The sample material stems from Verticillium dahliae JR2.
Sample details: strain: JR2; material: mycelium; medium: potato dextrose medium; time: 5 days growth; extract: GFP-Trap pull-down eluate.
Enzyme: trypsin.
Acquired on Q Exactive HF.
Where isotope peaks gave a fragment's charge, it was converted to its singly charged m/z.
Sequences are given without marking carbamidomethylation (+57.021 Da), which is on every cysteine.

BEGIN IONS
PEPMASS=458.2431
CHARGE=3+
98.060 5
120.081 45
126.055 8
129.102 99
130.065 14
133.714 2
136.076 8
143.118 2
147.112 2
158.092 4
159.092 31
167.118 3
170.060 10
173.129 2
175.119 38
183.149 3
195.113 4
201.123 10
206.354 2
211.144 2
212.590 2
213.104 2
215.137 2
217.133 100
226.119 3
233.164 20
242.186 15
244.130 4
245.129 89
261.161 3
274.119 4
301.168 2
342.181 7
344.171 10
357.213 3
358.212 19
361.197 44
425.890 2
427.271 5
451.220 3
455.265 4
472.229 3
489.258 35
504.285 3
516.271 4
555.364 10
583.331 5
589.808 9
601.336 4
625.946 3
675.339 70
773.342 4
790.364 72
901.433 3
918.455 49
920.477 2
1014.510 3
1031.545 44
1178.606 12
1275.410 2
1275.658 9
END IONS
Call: PPFLKDWQWR (confidence 99%)
Modifications: none; Monoisotopic mass: 1371.7088 Da; Source protein: Phosphoketolase (BJF96_g5862, A0A2J8DGH6); Residues: 802-811; Organism: Verticillium dahliae; Peptide ends: one end was not made by the enzyme
Fragment assignments: 120.081 immonium F; 158.092 y1-NH3; 159.092 immonium W; 167.118 a2; 175.119 y1; 195.113 b2; 233.164 int(FL-CO); 242.186 int(LK); 244.130 int(KD); 245.129 y3++; 261.161 int(FL); 342.181 b3; 344.171 y2-NH3; 357.213 int(LKD); 358.212 int(PFL); 361.197 y2; 425.890 y9+++; 427.271 a4; 451.220 y6-NH3++; 455.265 b4; 472.229 y3-NH3; 489.258 y3; 504.285 int(FLKD); 516.271 y7++; 589.808 y8++; 601.336 int(PFLKD); 675.339 y4; 773.342 y5-NH3; 790.364 y5; 901.433 y6-NH3; 918.455 y6; 1014.510 y7-NH3; 1031.545 y7; 1178.606 y8; 1275.658 y9